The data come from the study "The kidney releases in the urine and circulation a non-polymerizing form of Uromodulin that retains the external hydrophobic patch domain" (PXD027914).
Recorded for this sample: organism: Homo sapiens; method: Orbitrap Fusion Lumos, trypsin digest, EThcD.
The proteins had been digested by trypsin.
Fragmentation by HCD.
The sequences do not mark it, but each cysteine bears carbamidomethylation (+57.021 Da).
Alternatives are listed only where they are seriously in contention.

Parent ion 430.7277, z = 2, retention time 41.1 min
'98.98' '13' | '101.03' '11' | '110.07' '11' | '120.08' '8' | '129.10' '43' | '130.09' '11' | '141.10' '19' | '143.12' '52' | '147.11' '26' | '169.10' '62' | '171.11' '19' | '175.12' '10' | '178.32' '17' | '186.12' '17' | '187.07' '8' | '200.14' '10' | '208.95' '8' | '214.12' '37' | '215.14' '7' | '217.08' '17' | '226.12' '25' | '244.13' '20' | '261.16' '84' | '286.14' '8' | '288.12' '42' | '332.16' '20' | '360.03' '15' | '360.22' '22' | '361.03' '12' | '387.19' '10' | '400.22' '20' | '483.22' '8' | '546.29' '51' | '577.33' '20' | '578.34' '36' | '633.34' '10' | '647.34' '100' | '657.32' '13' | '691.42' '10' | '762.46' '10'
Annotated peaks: 101.03 [b1], 129.10 [y1-H2O], 130.09 [y1-NH3], 143.12 [AV-CO internal], 147.11 [y1], 171.11 [AV internal], 186.12 [a2], 187.07 [DA internal], 214.12 [b2], 215.14 [LT internal], 217.08 [TD internal], 244.13 [y2-NH3], 261.16 [y2], 286.14 [DAV internal], 288.12 [TDA internal], 360.22 [y3], 387.19 [TDAV internal], 483.22 [b5-H2O], 546.29 [y5], 647.34 [y6]
Ranked matches:
1) (carb)-GLTDAVNK | 80%
Precursor neutral mass: 859.441 Da